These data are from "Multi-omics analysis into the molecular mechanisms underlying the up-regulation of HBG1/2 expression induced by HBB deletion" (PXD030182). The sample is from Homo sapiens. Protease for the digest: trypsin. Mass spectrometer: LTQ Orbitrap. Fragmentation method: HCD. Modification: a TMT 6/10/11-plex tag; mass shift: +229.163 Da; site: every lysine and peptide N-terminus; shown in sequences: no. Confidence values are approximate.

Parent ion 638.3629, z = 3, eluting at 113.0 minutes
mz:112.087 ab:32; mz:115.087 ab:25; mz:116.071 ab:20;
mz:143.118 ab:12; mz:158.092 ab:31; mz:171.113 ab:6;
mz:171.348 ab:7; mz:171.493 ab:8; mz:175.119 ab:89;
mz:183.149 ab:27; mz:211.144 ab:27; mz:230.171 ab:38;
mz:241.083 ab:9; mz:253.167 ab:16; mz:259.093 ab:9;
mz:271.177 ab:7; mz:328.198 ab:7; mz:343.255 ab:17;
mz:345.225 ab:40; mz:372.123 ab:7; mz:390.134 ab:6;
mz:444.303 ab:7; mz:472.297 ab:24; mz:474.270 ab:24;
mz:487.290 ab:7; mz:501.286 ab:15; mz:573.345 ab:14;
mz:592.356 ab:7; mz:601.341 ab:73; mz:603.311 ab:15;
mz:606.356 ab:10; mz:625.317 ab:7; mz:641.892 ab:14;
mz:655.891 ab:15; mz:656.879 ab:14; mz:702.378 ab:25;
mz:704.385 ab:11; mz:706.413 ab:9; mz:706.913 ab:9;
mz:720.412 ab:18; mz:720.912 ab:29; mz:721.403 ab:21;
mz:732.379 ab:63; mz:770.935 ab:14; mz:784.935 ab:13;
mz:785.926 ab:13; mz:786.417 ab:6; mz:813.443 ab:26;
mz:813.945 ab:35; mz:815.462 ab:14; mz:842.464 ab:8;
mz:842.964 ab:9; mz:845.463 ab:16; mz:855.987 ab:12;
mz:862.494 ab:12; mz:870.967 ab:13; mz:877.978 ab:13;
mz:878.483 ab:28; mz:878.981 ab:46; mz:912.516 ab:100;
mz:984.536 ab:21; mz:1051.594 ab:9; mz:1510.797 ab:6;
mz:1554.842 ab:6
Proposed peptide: LEEMLRPLVEEGLR
Reliability: almost certain, 99%
Modifications: only the fixed ones
Precursor mass error: +0.7 ppm
Share of listed intensity explained: 77%
Cleavages seen: 13 of 13
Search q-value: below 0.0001
Source protein: Delta-aminolevulinic acid dehydratase (ALAD, P13716)
Organism: Homo sapiens
Precursor neutral mass: 1912.067 Da
Assigned peaks: 912.516 (y8) | 175.119 (y1) | 601.341 (b3) | 732.379 (b4) | 345.225 (y3) | 230.171 (cleaved tag) | 813.945 (b12++ isotope) | 112.087 (imm. R-NH3) | 158.092 (y1-NH3) | 720.912 (b10++ isotope) | 183.149 (internal PL-CO) | 211.144 (internal PL) | 813.443 (b12++) | 702.378 (y6) | 474.270 (y4) | 472.297 (b2) | 984.536 (b6-NH3) | 721.403 (y12++) | 720.412 (b10++) | 343.255 (b1) | 845.463 (b5) | 501.286 (b6++) | 655.891 (b9++) | 603.311 (y5) | 656.879 (y11++) | 815.462 (y7) | 573.345 (a3) | 784.935 (b11++) | 785.926 (y13++) | 143.118 (internal GL-CO) | 704.385 (a4) | 606.356 (b8++) | 1051.594 (y9-NH3) | 259.093 (internal EE) | 241.083 (internal EE-H2O) | 328.198 (y3-NH3) | 271.177 (y2-NH3) | 372.123 (internal EEM-H2O) | 444.303 (a2) | 625.317 (internal PLVEEG) | 390.134 (internal EEM) | 171.113 (internal GL)